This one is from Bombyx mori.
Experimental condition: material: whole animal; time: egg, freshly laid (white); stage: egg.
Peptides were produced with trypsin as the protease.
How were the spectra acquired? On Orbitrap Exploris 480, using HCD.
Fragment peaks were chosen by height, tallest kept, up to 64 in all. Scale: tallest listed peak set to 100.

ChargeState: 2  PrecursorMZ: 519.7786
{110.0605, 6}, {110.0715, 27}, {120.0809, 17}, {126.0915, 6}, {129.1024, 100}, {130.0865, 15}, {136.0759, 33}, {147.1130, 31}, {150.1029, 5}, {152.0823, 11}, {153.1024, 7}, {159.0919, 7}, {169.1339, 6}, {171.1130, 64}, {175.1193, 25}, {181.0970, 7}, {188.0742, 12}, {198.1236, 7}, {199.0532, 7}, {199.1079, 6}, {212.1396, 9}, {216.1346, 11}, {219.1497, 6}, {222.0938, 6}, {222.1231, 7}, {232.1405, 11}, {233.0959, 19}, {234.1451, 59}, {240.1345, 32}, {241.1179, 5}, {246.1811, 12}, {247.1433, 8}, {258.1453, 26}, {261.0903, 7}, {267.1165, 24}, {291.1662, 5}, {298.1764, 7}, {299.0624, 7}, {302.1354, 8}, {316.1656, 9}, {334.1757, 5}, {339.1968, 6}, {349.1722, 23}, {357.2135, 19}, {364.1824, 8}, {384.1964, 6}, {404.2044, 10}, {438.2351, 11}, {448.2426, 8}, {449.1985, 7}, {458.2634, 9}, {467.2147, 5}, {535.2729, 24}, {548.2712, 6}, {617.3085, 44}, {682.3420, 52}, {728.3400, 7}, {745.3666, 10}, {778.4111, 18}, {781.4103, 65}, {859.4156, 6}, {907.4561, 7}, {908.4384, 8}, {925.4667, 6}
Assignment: [+42.0106]-SKVFSVDSK [0.85] or SK[+42.0106]VFSVDSK [0.05]
Same sequence; the site is what is uncertain.
Intensity explained: 49%
Measured neutral mass: 1037.543 Da
Residues the ladder does not order: S1-K2
Peak annotations for the first candidate: 129.1024 is y1-H2O, 781.4103 is y7, 234.1451 is y2, 682.3420 is y6, 240.1345 is b2-H2O, 147.1130 is y1, 258.1453 is b2, 535.2729 is y5, 349.1722 is y3, 357.2135 is b3, 120.0809 is F immonium, 130.0865 is y1-NH3, 216.1346 is y2-H2O, 316.1656 is internal VFS-H2O, 302.1354 is internal SVD, 448.2426 is y4, 334.1757 is internal VFS, 241.1179 is b2-NH3